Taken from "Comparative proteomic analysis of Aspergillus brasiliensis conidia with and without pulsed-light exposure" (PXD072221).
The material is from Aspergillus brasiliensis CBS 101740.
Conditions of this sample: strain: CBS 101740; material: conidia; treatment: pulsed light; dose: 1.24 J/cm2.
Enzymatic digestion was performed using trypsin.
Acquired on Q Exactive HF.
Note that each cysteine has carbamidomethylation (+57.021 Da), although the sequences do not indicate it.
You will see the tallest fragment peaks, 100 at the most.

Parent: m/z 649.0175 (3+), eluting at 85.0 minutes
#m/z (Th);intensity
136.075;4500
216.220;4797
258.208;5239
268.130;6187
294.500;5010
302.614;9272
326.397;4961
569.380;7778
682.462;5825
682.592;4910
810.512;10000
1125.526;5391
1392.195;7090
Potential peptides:
* [Acetyl]-ATAYTQTDLQGALPLIAR (prob. 60%)
Measured neutral mass: 1944.031 Da
Fragment ions:
imm(Y)	136.075
b(3)-H2O	268.130
y(5)	569.380
y(6)	682.462
y(8)	810.512